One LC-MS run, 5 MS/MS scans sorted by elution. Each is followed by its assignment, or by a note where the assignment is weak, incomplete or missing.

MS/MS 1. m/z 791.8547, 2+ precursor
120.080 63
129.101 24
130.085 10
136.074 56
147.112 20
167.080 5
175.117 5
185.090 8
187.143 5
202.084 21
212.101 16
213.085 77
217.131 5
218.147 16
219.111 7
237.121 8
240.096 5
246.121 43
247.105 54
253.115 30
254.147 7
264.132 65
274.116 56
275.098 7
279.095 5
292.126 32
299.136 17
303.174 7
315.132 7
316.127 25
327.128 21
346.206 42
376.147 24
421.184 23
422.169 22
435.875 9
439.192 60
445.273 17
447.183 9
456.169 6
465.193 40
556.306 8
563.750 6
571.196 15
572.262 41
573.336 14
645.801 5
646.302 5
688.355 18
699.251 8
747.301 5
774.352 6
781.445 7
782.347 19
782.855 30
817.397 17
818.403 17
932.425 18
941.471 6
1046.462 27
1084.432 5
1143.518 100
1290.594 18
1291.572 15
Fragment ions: 147.112 -> y1, 218.147 -> y2, 346.206 -> y4, 445.273 -> y5, 573.336 -> y6, 688.355 -> y7, 817.397 -> y8, 932.425 -> y9, 1046.462 -> y10, 1143.518 -> y11, 572.262 -> y11++, 1290.594 -> y12, 645.801 -> y12++, 292.126 -> b2, 439.192 -> b3, 129.101 -> y1-H2O, 130.085 -> y1-NH3, 556.306 -> y6-NH3, 563.750 -> y11-NH3++, 274.116 -> b2-H2O, 275.098 -> b2-NH3, 421.184 -> b3-H2O, 422.169 -> b3-NH3, 747.301 -> b6-H2O, 264.132 -> a2, 782.347 -> prec-H2O++, 212.101 -> int. PN, 327.128 -> int. PND, 456.169 -> int. PNDE, 571.196 -> int. PNDED, 699.251 -> int. PNDEDQ, 120.080 -> F immonium, 136.074 -> Y immonium, 646.302 -> y12++ M+1, 782.855 -> prec-H2O++ M+1, 818.403 -> y8 M+1
Proposed sequence: QYFPNDEDQVGAAK picked at isotope +1, 0.90
Modifications: none
Matched intensity: 67%

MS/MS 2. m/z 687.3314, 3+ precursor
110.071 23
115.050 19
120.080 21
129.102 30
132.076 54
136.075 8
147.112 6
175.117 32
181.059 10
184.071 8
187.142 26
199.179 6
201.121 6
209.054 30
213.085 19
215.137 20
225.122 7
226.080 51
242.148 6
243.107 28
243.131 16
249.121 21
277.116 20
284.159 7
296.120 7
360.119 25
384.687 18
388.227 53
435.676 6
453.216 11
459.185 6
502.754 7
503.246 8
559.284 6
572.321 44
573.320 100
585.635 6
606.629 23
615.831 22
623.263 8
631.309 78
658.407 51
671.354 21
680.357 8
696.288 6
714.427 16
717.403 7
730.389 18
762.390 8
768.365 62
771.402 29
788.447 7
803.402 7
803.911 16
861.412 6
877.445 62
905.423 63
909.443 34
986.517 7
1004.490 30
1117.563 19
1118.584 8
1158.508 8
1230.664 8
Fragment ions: 175.117 -> y1, 388.227 -> y3, 503.246 -> y4, 631.309 -> y6, 768.365 -> y7, 384.687 -> y7++, 905.423 -> y8, 453.216 -> y8++, 1004.490 -> y9, 502.754 -> y9++, 1117.563 -> y10, 559.284 -> y10++, 1230.664 -> y11, 615.831 -> y11++, 680.357 -> y12++, 803.402 -> y14++, 909.443 -> y16++, 606.629 -> y16+++, 243.107 -> b2, 671.354 -> y12-H2O++, 771.402 -> y14-CH4SO++, 877.445 -> y16-CH4SO++, 226.080 -> b2-NH3, 213.085 -> int. PD, 215.137 -> int. EL-CO, 225.122 -> int. EL-H2O, 243.131 -> int. EL, 360.119 -> int. PDM[+15.9949], 459.185 -> int. PDM[+15.9949]V, 110.071 -> H immonium
Proposed sequence: NQPDM[+15.9949]VELLVHHGADVNR, 0.99
Modifications: oxidation on M5
Matched intensity: 57%

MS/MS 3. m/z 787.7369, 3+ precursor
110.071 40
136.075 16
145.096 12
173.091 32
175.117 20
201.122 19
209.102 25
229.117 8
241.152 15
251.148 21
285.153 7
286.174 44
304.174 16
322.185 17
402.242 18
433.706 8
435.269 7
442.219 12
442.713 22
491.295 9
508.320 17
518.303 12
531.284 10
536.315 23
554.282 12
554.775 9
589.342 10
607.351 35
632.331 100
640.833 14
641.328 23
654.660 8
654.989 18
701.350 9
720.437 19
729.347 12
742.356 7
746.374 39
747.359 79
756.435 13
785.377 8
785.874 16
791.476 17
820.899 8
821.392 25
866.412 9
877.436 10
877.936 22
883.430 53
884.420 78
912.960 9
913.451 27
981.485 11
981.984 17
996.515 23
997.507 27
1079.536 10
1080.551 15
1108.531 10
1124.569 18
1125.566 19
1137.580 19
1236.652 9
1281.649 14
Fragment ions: 175.117 -> y1, 402.242 -> y3, 531.284 -> y4, 632.331 -> y5, 747.359 -> y6, 884.420 -> y7, 442.713 -> y7++, 997.507 -> y8, 1125.566 -> y9, 1281.649 -> y11, 641.328 -> y11++, 742.356 -> y13++, 785.874 -> y14++, 821.392 -> y15++, 877.936 -> y16++, 913.451 -> y17++, 981.984 -> y18++, 173.091 -> b2, 286.174 -> b3, 536.315 -> b5, 607.351 -> b6, 304.174 -> b6++, 720.437 -> b7, 791.476 -> b8, 1080.551 -> b11, 1137.580 -> b12, 1236.652 -> b13, 729.347 -> y6-H2O, 866.412 -> y7-H2O, 433.706 -> y7-H2O++, 1108.531 -> y9-NH3, 554.282 -> y9-H2O++, 554.775 -> y9-NH3++, 518.303 -> b5-H2O, 589.342 -> b6-H2O, 145.096 -> a2, 508.320 -> a5, 209.102 -> int. HA, 251.148 -> int. LH, 285.153 -> int. GVQ, 322.185 -> int. LHA, 435.269 -> int. ALLH, 110.071 -> H immonium
Proposed sequence: TALLHALASSDGVQIHN[+0.9840]TENIR, 0.75 / TALLHALASSDGVQ[+0.9840]IHNTENIR, 0.20

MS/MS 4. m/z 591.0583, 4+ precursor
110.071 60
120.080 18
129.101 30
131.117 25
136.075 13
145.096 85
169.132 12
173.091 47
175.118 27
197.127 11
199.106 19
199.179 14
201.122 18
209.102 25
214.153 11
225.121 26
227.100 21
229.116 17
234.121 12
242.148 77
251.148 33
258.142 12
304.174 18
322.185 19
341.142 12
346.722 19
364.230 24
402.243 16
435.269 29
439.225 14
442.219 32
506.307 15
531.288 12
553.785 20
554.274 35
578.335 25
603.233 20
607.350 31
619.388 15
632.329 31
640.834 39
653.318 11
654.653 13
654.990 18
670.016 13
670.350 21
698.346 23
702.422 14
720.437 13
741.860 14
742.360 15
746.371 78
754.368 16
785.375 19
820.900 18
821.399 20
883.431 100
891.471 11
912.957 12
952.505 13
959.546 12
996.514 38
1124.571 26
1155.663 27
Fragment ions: 175.118 -> y1, 402.243 -> y3, 531.288 -> y4, 632.329 -> y5, 746.371 -> y6, 883.431 -> y7, 442.219 -> y7++, 996.514 -> y8, 1124.571 -> y9, 640.834 -> y11++, 698.346 -> y12++, 741.860 -> y13++, 785.375 -> y14++, 820.900 -> y15++, 912.957 -> y17++, 654.653 -> y18+++, 173.091 -> b2, 607.350 -> b6, 720.437 -> b7, 553.785 -> y9-H2O++, 554.274 -> y9-NH3++, 702.422 -> b7-H2O, 145.096 -> a2, 209.102 -> int. HA, 214.153 -> int. QI-CO, 242.148 -> int. QI, 251.148 -> int. LH, 322.185 -> int. LHA, 364.230 -> int. LLH, 435.269 -> int. ALLH, 110.071 -> H immonium, 654.990 -> y18+++ M+1, 742.360 -> y13++ M+1, 821.399 -> y15++ M+1
Proposed sequence: TALLHALASSDGVQIHNTENIR picked at isotope +1, 0.90
Modifications: none
Matched intensity: 68%

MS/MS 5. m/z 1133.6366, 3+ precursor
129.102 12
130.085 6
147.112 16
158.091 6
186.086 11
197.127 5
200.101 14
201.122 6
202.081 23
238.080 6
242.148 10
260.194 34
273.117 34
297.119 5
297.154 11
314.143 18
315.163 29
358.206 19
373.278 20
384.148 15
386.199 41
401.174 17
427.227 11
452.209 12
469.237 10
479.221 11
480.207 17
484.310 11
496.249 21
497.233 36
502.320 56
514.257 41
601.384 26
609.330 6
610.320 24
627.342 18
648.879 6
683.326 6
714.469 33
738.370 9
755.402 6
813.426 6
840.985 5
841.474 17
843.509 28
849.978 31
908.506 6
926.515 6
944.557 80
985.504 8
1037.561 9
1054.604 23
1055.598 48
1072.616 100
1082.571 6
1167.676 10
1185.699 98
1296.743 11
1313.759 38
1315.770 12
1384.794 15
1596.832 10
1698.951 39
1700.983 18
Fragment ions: 147.112 -> y1, 260.194 -> y2, 373.278 -> y3, 502.320 -> y4, 601.384 -> y5, 714.469 -> y6, 843.509 -> y7, 944.557 -> y8, 1072.616 -> y9, 1185.699 -> y10, 1313.759 -> y11, 1384.794 -> y12, 1698.951 -> y15, 849.978 -> y15++, 129.102 -> y1-H2O, 130.085 -> y1-NH3, 484.310 -> y4-H2O, 1054.604 -> y9-H2O, 1055.598 -> y9-NH3, 841.474 -> b14-H2O++, 158.091 -> int. NA-CO, 186.086 -> int. NA, 200.101 -> int. AQ, 201.122 -> int. IS, 202.081 -> int. SN, 242.148 -> int. IQ, 273.117 -> int. SNA, 297.154 -> int. ISN-H2O, 314.143 -> int. NAQ, 315.163 -> int. ISN, 386.199 -> int. ISNA, 401.174 -> int. SNAQ, 427.227 -> int. NAQL
Proposed sequence: TQEAIIQIMKMRKKISNAQLQTELVEILK picked at isotope +1, 0.85 / something unlisted, 0.15
Modifications: none
Matched intensity: 72%

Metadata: Sample source (organism): Homo sapiens. The digestion used trypsin. The method of fragmentation was HCD.